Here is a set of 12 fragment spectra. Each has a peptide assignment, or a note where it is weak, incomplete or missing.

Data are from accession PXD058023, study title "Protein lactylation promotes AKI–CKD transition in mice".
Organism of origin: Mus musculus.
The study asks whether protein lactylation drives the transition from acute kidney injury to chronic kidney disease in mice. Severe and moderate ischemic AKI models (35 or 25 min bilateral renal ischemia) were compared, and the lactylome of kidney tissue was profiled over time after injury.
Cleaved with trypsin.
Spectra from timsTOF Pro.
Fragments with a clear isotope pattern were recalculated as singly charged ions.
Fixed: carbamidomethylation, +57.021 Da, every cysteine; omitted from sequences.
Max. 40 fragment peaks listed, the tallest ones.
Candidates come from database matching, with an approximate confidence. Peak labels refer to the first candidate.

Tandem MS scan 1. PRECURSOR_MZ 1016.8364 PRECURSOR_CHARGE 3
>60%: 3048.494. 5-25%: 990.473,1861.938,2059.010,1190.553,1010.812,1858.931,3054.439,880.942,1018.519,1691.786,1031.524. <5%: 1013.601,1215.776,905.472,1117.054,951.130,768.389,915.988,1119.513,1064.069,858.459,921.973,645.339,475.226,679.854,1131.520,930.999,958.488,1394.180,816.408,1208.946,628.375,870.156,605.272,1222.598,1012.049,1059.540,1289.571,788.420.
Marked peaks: precursor at 3048.49, y8 at 990.47, b19 at 2059.01, y10 at 1190.55, precursor-H2O³⁺ at 1010.81, b17 at 1858.93, y9 at 1119.51, b13²⁺ at 679.85, b25²⁺ at 1394.18, b15²⁺ at 816.41, y5 at 605.27, b22²⁺ at 1222.60, b7 at 788.42
Matches: {"KTFPTVNPSTGEVICQVAEGNK[hydroxyisobutyryl]EDVDK": "low, 40%", "other": "low, 60%"}

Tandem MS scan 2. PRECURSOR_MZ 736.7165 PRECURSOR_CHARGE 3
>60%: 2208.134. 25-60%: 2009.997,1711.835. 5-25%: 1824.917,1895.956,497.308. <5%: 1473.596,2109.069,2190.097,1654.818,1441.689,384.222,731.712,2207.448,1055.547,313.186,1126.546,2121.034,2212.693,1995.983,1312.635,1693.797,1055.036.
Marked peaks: precursor at 2208.13, y16 at 2010.00, y13 at 1711.84, y14 at 1824.92, y15 at 1895.96, b5 at 497.31, y17 at 2109.07, y12 at 1654.82, b4 at 384.22, b3 at 313.19, y9 at 1126.55, y10 at 1312.64, y17²⁺ at 1055.04
Matches: {"VVNALGK[hydroxyisobutyryl]QWHVEHFVCAK": "low, 40%", "other": "low, 60%"}

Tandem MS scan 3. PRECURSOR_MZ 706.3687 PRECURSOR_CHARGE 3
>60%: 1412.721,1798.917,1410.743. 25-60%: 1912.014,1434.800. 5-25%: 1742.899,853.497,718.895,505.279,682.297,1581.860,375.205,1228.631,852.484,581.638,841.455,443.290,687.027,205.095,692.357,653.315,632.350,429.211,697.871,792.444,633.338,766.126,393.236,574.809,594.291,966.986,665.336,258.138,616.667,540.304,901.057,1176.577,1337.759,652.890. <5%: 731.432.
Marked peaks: y16 at 1798.92, y17 at 1912.01, y13 at 1434.80, b6 at 682.30, y14 at 1581.86, b4 at 375.21, y18³⁺ at 687.03, b2 at 205.10, y12 at 1337.76, y6 at 731.43
Matches: {"GFLGCFPDIIGAHK[hydroxyisobutyryl]GAIEK at M+1": "low, 40%", "other": "low, 60%"}

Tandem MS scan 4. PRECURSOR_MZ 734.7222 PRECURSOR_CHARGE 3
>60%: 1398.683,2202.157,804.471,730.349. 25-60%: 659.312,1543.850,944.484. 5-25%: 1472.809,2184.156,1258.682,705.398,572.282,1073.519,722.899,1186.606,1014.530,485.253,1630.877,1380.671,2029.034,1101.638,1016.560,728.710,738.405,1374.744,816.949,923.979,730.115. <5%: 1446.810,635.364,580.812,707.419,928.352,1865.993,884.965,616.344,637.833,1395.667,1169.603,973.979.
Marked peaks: y11 at 1398.68, precursor at 2202.16, b8 at 804.47, y6 at 730.35, y5 at 659.31, b14 at 1543.85, y7 at 944.48, b13 at 1472.81, b12 at 1258.68, b7 at 705.40, y4 at 572.28, y8 at 1073.52, y9 at 1186.61, b18²⁺ at 1014.53, y3 at 485.25, b15 at 1630.88, y11-H2O at 1380.67, b10 at 1016.56, precursor-H2O³⁺ at 728.71, b17-H2O²⁺ at 923.98, b6-H2O at 616.34, y9-NH3 at 1169.60
Matches: {"LNHVAVAVPDLEK[hydroxyisobutyryl]ASSFYR": "fairly high, 90%"}
Theoretical neutral mass: 2201.1481 Da
Bonds covered: 10 of 18
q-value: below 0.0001
Protein match: Methylmalonyl-CoA epimerase, mitochondrial (Mcee, Q9D1I5)

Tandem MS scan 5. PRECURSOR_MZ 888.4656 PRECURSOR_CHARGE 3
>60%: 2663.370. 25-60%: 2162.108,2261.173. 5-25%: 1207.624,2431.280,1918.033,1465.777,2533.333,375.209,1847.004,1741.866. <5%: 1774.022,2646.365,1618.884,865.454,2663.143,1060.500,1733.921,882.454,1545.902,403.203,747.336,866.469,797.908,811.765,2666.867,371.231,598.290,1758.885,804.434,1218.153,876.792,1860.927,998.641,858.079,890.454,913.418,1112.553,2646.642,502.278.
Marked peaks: precursor at 2663.37, y19 at 2162.11, y20 at 2261.17, y22-NH3²⁺ at 1207.62, y22 at 2431.28, y17 at 1918.03, y16 at 1847.00, y14 at 1618.88, y15 at 1733.92, precursor-H2O³⁺ at 882.45, b4 at 403.20, internal TGLV at 371.23, y7 at 804.43, b5 at 502.28
Matches: {"MTGLVDEAIDTK[hydroxyisobutyryl]SLLDASEEAIKK": "very low, 30%", "MTGLVDEAIDTKSLLDASEEAIK[hydroxyisobutyryl]K": "very low, 5%", "other": "medium, 65%"}

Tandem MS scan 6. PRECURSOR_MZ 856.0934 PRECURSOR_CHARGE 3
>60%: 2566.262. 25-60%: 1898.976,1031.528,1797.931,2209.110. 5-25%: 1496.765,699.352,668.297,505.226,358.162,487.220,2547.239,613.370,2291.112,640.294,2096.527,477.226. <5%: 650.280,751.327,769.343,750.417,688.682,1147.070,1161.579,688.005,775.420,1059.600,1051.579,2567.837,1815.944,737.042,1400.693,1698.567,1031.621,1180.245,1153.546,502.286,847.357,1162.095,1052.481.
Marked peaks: precursor at 2566.26, y15 at 1898.98, y16²⁺ at 1031.53, y14 at 1797.93, y17 at 2209.11, y12 at 1496.77, y11²⁺ at 699.35, b5 at 668.30, b4 at 505.23, b3 at 358.16, b4-H2O at 487.22, y5 at 613.37, a5 at 640.29, b5-H2O at 650.28, b6-H2O at 751.33, b6 at 769.34, y6 at 750.42, y18²⁺ at 1161.58, y9 at 1051.58, y17³⁺ at 737.04, internal TSK[hydroxyisobutyryl]V at 502.29, b8-H2O at 1052.48
Matches: {"EDIFYTSK[hydroxyisobutyryl]VWCTSLHPELVR": "fairly high, 90%"}
Theoretical neutral mass: 2565.2574 Da
Bonds covered: 10 of 19
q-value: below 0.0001
Protein match: Aldo-keto reductase family 1 member C21 (Akr1c21, Q91WR5)

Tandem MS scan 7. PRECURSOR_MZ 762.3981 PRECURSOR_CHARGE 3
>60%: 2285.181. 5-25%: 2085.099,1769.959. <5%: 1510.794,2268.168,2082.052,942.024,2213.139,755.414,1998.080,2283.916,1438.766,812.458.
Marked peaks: precursor at 2285.18, y17 at 2085.10, y14 at 1769.96, b17 at 2082.05, y15²⁺ at 942.02, y16 at 1998.08, y11 at 1438.77
Matches: {"AESDLFLAEHHK[hydroxyisobutyryl]LLLYDGK": "very low, 30%", "other": "medium, 70%"}

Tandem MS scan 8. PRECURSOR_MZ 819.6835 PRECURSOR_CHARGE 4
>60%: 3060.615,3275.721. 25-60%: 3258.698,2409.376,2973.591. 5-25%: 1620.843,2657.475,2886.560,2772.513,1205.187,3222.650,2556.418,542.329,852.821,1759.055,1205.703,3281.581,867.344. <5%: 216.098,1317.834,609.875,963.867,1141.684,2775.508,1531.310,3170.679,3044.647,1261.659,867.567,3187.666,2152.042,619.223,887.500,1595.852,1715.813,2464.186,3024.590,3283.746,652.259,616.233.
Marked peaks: y28 at 3060.62, precursor at 3275.72, y22 at 2409.38, y27 at 2973.59, y24 at 2657.48, y26 at 2886.56, y25 at 2772.51, y22²⁺ at 1205.19, y23 at 2556.42, y5 at 542.33, y23³⁺ at 852.82, y16 at 1759.06, b8 at 867.34, b2 at 216.10, y11 at 1317.83, y10²⁺ at 609.88, y29-H2O at 3170.68, y8 at 867.57, b6 at 619.22
Matches: {"SQSSNDTFPTAMHIAAAVEVHK[hydroxyisobutyryl]VLLPGLQK": "low, 40%", "other": "low, 60%"}

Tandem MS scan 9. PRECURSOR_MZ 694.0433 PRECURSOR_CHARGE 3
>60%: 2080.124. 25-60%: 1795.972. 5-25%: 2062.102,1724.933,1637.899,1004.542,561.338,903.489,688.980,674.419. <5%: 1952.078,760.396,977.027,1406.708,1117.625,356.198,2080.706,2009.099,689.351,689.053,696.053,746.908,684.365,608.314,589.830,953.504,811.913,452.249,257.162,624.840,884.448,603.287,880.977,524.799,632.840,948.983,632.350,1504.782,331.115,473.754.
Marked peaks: precursor at 2080.12, y16 at 1795.97, y15 at 1724.93, y14 at 1637.90, y8 at 1004.54, y4 at 561.34, y7 at 903.49, y5 at 674.42, y18 at 1952.08, b16²⁺ at 760.40, b15 at 1406.71, y9 at 1117.63, b5 at 356.20, y19 at 2009.10, b19²⁺ at 953.50, y7²⁺ at 452.25, y17³⁺ at 632.35
Matches: {"AGGVASGLNHVLTNDLTAK[hydroxyisobutyryl]R": "fairly high, 85%", "other": "very low, 15%"}
Theoretical neutral mass: 2079.1073 Da
Bonds covered: 12 of 19
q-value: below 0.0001
Protein match: Scinderin (Scin, Q60604)

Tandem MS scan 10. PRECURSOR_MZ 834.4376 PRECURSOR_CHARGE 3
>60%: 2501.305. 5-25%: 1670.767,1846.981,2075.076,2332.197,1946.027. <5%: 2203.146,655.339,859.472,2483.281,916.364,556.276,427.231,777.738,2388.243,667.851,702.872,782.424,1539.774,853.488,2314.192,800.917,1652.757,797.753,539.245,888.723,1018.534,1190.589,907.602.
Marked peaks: precursor at 2501.31, y16 at 1846.98, y18 at 2075.08, y17 at 1946.03, y19 at 2203.15, b6 at 655.34, y15²⁺ at 859.47, b5 at 556.28, b4 at 427.23, y20³⁺ at 777.74, y21 at 2388.24, y13²⁺ at 702.87, y20-NH3 at 2314.19, b5-NH3 at 539.25
Matches: {"IGQQEVEVK[hydroxyisobutyryl]AAVFNHFISDGVK": "low, 40%", "other": "low, 60%"}

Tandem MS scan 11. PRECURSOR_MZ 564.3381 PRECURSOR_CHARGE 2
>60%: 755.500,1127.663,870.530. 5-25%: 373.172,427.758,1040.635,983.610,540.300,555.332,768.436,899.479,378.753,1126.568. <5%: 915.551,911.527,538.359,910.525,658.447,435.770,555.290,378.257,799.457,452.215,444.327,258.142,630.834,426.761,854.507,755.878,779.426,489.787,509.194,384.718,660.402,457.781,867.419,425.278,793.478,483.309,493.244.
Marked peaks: y6 at 755.50, precursor at 1127.66, y7 at 870.53, b4 at 373.17, y9 at 1040.64, y8 at 983.61, internal LDPK[hydroxyisobutyryl] at 540.30, precursor-H2O²⁺ at 555.33, internal PK[hydroxyisobutyryl]LL at 538.36, b8 at 910.53, y5 at 658.45, y7²⁺ at 435.77, y6²⁺ at 378.26, b5-H2O at 452.22, y4 at 444.33, b3 at 258.14, y7-H2O²⁺ at 426.76, b7-H2O at 779.43, internal PK[hydroxyisobutyryl]L at 425.28, y8-H2O²⁺ at 483.31
Matches: {"SGLDPK[hydroxyisobutyryl]LLAK": "fairly high, 90%"}
Theoretical neutral mass: 1126.6598 Da
Bonds covered: 7 of 9
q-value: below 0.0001
Protein match: 3-hydroxyisobutyrate dehydrogenase, mitochondrial (Hibadh, Q99L13)

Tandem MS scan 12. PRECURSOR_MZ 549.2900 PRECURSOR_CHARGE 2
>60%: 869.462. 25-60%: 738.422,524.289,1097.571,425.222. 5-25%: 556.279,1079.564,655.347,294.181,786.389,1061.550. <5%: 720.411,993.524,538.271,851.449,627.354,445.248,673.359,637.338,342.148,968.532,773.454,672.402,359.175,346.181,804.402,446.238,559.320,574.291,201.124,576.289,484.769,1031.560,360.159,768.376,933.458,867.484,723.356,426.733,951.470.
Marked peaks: y6 at 869.46, y5 at 738.42, y4 at 524.29, precursor at 1097.57, y3 at 425.22, b4-H2O at 556.28, b5-H2O at 655.35, y2 at 294.18, b6-H2O at 786.39, internal VMK[hydroxyisobutyryl] at 445.25, b5 at 673.36, b3-H2O at 342.15, y7 at 968.53, internal MK[hydroxyisobutyryl] at 346.18, b6 at 804.40, b4 at 574.29, a2 at 201.12, internal MK[hydroxyisobutyryl]VM at 576.29, y7²⁺ at 484.77, b3 at 360.16, b7-H2O at 933.46, b7 at 951.47
Matches: {"EVMK[hydroxyisobutyryl]VMFK": "fairly high, 90%"}
Theoretical neutral mass: 1096.5661 Da
Bonds covered: 7 of 7
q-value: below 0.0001
Protein match: Acyl-coenzyme A thioesterase 13 (Acot13, Q9CQR4)